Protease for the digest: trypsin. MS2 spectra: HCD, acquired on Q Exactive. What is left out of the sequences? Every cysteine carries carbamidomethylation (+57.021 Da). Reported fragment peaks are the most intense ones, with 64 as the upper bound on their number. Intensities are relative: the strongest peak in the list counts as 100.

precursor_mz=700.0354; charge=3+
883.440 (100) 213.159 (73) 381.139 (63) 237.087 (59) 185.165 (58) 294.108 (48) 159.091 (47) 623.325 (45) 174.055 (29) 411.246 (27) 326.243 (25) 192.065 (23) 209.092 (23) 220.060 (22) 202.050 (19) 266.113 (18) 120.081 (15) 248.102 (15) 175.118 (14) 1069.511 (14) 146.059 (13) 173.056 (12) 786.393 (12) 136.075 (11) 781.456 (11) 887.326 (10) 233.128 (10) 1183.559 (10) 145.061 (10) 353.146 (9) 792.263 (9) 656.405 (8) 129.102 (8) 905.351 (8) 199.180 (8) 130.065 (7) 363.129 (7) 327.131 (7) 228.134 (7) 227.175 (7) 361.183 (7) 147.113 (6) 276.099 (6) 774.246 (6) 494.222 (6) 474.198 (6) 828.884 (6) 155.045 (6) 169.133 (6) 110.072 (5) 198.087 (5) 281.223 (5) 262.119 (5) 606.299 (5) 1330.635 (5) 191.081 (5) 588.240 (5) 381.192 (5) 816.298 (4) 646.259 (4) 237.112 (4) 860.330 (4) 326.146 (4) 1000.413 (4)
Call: VLLVQGSAFNWPYPDHVR - near certain
PTMs: none
Formula: C99H144N26O25
Calculated mass: 2097.0796 Da
Precursor error: +2.3 ppm
Observed mass: 2097.084 Da
Fragment annotation:
| m/z | ion |
|---|---|
| 883.440 | y7 |
| 213.159 | b2 |
| 185.165 | a2 |
| 159.091 | imm(W) |
| 623.325 | y5 |
| 411.246 | y3 |
| 326.243 | b3 |
| 120.081 | imm(F) |
| 175.118 | y1 |
| 1069.511 | y8 |
| 786.393 | y6 |
| 136.075 | imm(Y) |
| 1183.559 | y9 |
| 145.061 | internal GS |
| 199.180 | internal LL-28 |
| 228.134 | internal VQ |
| 227.175 | internal LL |
| 828.884 | y14-17(2+) |
| 110.072 | imm(H) |
| 262.119 | internal FN |
| 606.299 | y5-17 |
| 1330.635 | y10 |